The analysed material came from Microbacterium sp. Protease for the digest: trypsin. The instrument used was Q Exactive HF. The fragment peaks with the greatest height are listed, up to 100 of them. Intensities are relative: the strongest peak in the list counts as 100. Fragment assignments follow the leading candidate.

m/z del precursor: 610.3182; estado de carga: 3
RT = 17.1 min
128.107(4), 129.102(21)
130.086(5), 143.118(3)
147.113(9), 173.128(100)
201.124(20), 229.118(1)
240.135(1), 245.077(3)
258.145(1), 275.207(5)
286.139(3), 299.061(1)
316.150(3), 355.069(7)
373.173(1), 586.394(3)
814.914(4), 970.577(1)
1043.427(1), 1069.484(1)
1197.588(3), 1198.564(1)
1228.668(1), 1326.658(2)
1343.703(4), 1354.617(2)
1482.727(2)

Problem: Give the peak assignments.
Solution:
  173.128 a(2)
  129.102 y(1)-H2O
  201.124 b(2)
  147.113 y(1)
  275.207 y(2)
  130.086 y(1)-NH3
  1343.703 y(11)
  814.914 y(14)(2+)
  286.139 int LN[Deamidated]G
  316.150 b(3)
  245.077 int DE
  586.394 y(5)
  1326.658 y(11)-NH3
  970.577 y(8)
  229.118 int LN[Deamidated]
  1228.668 y(10)
  373.173 b(4)

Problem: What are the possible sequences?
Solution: SLN[Deamidated]GIDEENNRPTLKK (confidence 99%)

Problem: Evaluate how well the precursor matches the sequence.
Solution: Error +0.1 ppm vs. calculated m/z 610.3182.

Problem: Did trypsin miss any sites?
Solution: Missed cleavage count: 1; located after K15.